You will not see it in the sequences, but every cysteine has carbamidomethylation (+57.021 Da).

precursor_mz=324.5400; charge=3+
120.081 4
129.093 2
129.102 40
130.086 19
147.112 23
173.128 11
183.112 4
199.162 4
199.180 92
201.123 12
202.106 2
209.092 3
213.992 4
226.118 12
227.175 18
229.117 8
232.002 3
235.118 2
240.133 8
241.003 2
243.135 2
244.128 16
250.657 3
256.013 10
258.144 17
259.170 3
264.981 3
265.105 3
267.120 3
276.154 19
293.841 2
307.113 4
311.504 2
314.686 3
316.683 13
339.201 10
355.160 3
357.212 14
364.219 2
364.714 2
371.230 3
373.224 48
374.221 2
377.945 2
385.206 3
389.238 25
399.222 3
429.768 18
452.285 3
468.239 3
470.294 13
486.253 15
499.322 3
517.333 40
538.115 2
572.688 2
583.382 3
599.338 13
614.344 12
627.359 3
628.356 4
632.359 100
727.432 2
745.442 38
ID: LLLDKIEK (confidence 0.65); alternatively IILDKLEK (confidence 0.25)
Measured neutral mass: 970.598 Da
Interpreted peaks under the best match: 147.112: y1, 276.154: y2, 389.238: y3, 517.333: y4, 259.170: y4 2+, 632.359: y5, 316.683: y5 2+, 745.442: y6, 373.224: y6 2+, 429.768: y7 2+, 227.175: b2, 583.382: b5, 129.102: y1-H2O, 130.086: y1-NH3, 258.144: y2-H2O, 371.230: y3-H2O, 499.322: y4-H2O, 250.657: y4-NH3 2+, 614.344: y5-H2O, 727.432: y6-H2O, 364.219: y6-H2O 2+, 364.714: y6-NH3 2+, 199.180: a2, 201.123: int. LD-CO, 229.117: int. LD, 243.135: int. IE, 244.128: int. DK, 357.212: int. LDK, 470.294: int. LLDK, 486.253: int. DKIE

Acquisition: Biological source: Homo sapiens. Digested with trypsin. Fragment ions were generated by HCD.